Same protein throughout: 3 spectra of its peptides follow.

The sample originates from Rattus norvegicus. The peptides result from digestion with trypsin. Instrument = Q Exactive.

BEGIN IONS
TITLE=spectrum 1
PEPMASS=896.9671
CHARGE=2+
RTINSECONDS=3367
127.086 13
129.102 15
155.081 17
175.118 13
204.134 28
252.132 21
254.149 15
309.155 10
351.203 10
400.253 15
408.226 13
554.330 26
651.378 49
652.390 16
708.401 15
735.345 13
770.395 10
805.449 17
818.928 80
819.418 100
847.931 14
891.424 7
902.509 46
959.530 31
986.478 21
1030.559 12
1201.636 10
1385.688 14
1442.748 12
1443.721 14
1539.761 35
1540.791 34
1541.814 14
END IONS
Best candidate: VGPPGPSGNAGPPGPPGPVGK
P(correct): 99%
Annotation: internal GP-CO = 127.086 | a2 = 129.102 | internal GP = 155.081 | y2 = 204.134 | internal GPP = 252.132 | b3 = 254.149 | internal GPPG = 309.155 | b4 = 351.203 | y4 = 400.253 | b5 = 408.226 | y6 = 554.330 | y7 = 651.378 | y8 = 708.401 | y18++ = 770.395 | y9 = 805.449 | y19++ = 818.928 | b11 = 891.424 | y10 = 902.509 | y11 = 959.530 | y12 = 1030.559 | y14 = 1201.636 | y17 = 1442.748 | y18 = 1539.761

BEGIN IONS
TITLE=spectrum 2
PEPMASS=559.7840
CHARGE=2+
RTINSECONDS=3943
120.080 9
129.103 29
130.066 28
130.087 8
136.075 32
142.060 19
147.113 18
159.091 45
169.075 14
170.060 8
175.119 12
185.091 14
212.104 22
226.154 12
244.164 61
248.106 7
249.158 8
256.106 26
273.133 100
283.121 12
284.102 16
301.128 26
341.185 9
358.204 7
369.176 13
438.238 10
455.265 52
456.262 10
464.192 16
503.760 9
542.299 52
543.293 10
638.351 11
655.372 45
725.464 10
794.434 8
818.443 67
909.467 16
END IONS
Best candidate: NWYISPNPK
P(correct): 99%
Annotation: y1-H2O = 129.103 | y1-NH3 = 130.087 | imm Y = 136.075 | y1 = 147.113 | imm W = 159.091 | internal SP = 185.091 | internal PN = 212.104 | y2-H2O = 226.154 | y2 = 244.164 | a2 = 273.133 | b2-H2O = 283.121 | b2-NH3 = 284.102 | b2 = 301.128 | y3-NH3 = 341.185 | y3 = 358.204 | y4-NH3 = 438.238 | y4 = 455.265 | b3 = 464.192 | y5 = 542.299 | y6-NH3 = 638.351 | y6 = 655.372 | y7 = 818.443

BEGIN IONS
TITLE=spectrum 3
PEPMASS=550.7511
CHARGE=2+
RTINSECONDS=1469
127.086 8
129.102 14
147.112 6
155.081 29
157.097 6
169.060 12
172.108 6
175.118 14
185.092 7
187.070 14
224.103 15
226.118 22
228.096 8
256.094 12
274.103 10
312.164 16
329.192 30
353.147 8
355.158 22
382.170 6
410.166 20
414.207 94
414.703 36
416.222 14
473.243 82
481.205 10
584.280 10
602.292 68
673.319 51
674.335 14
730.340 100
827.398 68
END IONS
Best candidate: EGSPGAEGSPGR
P(correct): 99%
Annotation: internal PG-CO = 127.086 | internal PG = 155.081 | internal SP-CO = 157.097 | b2-H2O = 169.060 | y1 = 175.118 | internal SP = 185.092 | b2 = 187.070 | internal PGA = 226.118 | b3-H2O = 256.094 | b3 = 274.103 | y3-NH3 = 312.164 | y3 = 329.192 | b4-H2O = 353.147 | internal PGAE = 355.158 | b5-H2O = 410.166 | y9++ = 414.207 | y4 = 416.222 | y5 = 473.243 | b6-H2O = 481.205 | y6-H2O = 584.280 | y6 = 602.292 | y7 = 673.319 | y8 = 730.340 | y9 = 827.398

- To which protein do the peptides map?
  Collagen alpha-1(I) chain (Col1a1, P02454).

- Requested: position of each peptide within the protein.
  VGPPGPSGNAGPPGPPGPVGK (872-892), EGSPGAEGSPGR (1004-1015), NWYISPNPK (1300-1308).

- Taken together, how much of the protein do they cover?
  Sequence coverage: 42/1453 residues, 3%.